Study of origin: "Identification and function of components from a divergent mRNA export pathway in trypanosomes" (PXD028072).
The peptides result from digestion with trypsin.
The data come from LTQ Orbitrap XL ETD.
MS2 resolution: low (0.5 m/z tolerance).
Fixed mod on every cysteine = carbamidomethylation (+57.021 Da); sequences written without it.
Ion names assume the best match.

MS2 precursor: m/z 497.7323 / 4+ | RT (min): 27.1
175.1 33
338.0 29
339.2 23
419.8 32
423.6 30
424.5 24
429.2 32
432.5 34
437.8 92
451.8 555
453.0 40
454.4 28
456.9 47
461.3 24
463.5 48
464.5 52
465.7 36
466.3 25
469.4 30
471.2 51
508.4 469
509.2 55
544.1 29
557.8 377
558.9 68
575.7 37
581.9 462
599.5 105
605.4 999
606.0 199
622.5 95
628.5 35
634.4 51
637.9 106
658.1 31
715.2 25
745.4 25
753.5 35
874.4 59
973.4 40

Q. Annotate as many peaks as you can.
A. 605.4 is y16(3+) or b17(3+), 451.8 is y7(2+), 508.4 is y8(2+), 581.9 is y15(3+), 557.8 is y9(2+), 622.5 is y10(2+), 437.8 is b9(2+), 874.4 is b9, 973.4 is b10, 745.4 is b8, 715.2 is y12(2+)

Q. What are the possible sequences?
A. SSAGQKDAEVIGCCHNVR 0.99

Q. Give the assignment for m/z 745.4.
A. At m/z 745.4: b8, corresponding to the first 8 residues (SSAGQKDA), charge 1+.

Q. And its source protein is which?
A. Uncharacterized protein (TCDM_06825, V5BFQ6), residues 439 to 456.

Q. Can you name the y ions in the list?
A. y7, y8, y9, y10, y12 and y15.

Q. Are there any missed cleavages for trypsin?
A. The count is 1, after K6.